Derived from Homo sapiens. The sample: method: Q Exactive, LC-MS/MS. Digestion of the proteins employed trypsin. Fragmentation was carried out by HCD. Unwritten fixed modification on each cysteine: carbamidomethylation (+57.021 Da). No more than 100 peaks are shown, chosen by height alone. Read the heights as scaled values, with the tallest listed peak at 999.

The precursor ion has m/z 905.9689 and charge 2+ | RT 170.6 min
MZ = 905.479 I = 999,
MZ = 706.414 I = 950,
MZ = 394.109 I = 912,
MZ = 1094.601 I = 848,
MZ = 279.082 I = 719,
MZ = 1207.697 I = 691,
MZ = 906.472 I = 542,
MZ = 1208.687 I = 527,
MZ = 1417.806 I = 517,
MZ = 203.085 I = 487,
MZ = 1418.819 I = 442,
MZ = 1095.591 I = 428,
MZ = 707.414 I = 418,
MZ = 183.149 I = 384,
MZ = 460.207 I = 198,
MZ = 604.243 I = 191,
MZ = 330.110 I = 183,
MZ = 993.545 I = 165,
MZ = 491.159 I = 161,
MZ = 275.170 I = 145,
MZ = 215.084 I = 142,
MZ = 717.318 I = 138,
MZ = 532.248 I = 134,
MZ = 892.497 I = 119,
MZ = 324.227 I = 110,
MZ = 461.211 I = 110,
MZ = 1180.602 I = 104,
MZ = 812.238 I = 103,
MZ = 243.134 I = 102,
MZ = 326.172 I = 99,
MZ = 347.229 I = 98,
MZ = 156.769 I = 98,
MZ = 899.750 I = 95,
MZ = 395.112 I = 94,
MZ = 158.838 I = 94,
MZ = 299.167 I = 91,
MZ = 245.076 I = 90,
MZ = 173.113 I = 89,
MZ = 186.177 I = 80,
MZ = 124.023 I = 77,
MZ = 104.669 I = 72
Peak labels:
- 215.084: b2-CH4SO
- 279.082: b2
- 324.227: int. PIL
- 330.110: b3-CH4SO
- 347.229: y3
- 394.109: b3
- 395.112: b3 isotope
- 491.159: b4
- 604.243: b5
- 706.414: y6
- 707.414: y6 isotope
- 717.318: b6
- 892.497: y8
- 993.545: y9
- 1094.601: y10
- 1207.697: y11
- 1417.806: y13
- 1418.819: y13 isotope
Peptide matches:
#1 M(ox)MDPILTTSVPVYSLK - 70%
#2 MM(ox)DPILTTSVPVYSLK - 30%
Positional isomers that this scan does not fully resolve.
From protein: Growth hormone receptor (GHR, P10912)
Organism: Homo sapiens